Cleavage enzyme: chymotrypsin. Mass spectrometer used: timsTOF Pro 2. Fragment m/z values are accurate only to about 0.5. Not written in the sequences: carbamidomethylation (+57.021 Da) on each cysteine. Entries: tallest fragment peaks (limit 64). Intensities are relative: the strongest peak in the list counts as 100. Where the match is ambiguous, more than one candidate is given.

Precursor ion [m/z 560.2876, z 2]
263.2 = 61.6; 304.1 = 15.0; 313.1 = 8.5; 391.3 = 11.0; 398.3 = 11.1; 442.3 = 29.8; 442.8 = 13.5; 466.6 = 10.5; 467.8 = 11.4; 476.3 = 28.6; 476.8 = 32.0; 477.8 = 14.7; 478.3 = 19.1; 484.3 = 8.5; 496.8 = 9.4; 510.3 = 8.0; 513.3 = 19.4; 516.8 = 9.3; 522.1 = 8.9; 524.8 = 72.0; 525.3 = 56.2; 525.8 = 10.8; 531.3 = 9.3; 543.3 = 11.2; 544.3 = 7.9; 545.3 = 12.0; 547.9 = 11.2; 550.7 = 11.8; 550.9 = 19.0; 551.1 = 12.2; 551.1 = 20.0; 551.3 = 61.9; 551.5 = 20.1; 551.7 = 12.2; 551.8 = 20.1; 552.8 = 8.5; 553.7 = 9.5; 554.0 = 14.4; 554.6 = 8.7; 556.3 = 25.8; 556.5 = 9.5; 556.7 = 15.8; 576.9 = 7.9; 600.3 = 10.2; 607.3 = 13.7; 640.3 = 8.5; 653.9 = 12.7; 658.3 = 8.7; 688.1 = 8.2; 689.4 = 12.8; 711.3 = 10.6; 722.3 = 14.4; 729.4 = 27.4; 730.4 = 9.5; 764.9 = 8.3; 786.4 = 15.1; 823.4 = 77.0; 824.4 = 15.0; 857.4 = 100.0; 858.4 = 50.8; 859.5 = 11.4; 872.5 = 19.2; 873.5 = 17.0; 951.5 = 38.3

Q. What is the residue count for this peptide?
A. A total of 10 residues.

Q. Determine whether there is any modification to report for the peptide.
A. Modifications to report: none.

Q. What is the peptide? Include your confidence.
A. {"APKTDSEKPF": 0.99}

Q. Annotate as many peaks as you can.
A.
y2+ 263.2
y3+ 391.3
y5+ 607.3
y5++ 304.1
y6+ 722.3
y7+ 823.4
y8+ 951.5
y8++ 476.3
y9++ 524.8
b4+ 398.3
b5+ 513.3
b6+ 600.3
b7+ 729.4
b8+ 857.4
b7-H2O+ 711.3
parent-H2O++ 551.3
b7+ M+1 730.4
y7+ M+1 824.4
b8+ M+1 858.4

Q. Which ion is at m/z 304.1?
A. Ion: y5++. m/z: 304.1. Corresponds to the last 5 residues (SEKPF), charge 2+.

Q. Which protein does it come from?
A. Thyroid hormone receptor-associated protein 3 (THRAP3, Q9Y2W1), residues 394 to 403.